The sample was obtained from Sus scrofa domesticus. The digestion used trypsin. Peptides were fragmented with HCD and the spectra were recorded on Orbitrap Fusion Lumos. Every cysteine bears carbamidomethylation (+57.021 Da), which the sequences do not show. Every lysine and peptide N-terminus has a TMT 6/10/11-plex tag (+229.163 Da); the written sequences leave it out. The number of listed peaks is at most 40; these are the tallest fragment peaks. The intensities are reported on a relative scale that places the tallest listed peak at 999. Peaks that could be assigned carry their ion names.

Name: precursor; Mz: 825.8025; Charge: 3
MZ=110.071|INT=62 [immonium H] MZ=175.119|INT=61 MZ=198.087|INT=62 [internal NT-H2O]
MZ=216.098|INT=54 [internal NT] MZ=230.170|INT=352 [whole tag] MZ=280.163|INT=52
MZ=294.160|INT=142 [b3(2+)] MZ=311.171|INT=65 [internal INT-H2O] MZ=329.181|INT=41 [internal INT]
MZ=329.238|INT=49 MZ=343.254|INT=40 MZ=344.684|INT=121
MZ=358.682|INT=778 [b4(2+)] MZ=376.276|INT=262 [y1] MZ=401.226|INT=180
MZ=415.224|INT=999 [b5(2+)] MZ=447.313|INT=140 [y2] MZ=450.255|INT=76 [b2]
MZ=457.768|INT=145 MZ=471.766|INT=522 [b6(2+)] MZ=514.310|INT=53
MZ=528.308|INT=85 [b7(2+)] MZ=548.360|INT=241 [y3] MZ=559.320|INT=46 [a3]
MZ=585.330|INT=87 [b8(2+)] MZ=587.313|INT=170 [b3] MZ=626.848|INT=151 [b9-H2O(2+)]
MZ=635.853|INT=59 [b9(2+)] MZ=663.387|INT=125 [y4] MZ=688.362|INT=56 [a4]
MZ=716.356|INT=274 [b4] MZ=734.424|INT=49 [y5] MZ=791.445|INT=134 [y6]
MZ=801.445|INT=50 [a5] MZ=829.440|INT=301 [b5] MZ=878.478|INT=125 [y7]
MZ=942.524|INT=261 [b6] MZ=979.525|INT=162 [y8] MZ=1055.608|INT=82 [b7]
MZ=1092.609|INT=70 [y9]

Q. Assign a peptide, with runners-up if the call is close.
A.
* YGHELLINTLITSGADTAK: almost certain

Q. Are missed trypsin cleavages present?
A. Zero.